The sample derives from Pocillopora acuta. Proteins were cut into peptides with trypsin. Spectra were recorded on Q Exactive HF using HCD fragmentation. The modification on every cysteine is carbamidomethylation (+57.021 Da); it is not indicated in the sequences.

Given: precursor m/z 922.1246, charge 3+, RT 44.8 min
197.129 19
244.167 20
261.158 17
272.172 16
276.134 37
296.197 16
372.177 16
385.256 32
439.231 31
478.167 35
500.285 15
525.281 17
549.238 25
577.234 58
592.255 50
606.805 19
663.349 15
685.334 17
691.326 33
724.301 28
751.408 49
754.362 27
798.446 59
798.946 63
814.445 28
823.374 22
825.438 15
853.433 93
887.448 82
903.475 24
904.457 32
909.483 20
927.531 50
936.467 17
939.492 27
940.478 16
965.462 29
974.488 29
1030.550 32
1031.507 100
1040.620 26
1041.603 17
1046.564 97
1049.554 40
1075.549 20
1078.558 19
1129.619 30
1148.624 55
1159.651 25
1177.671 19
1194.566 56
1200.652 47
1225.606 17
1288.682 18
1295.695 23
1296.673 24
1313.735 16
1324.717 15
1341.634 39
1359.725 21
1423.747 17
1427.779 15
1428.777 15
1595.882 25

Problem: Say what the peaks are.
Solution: 1031.507 [y10+], 853.433 [b8+], 887.448 [y8+], 1194.566 [y11+], 1148.624 [b11+], 592.255 [y5+], 1049.554 [b10+], 1341.634 [y12+], 691.326 [y6+], 974.488 [y9+], 754.362 [b7+], 1295.695 [b12+], 1078.558 [b20-NH3++], 1423.747 [b13+], 261.158 [y2+], 525.281 [b10++], 296.197 [int. VPV], 825.438 [a8+]

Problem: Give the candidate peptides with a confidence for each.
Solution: LGNNAFHVPVVFQFYGSPVVSEDNK
Probability: 0.90

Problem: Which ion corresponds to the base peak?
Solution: You are looking at y10+ at m/z 1031.507, which corresponds to the last 10 residues (GSPVVSEDNK), charge 1+.

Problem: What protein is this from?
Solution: Dolichyl-diphosphooligosaccharide--protein glycosyltransferase subunit 2 (pdam_00014137, A0A3M6UMH3, Pocillopora damicornis), residues 224 to 248; number of other genes with the same peptide: 1.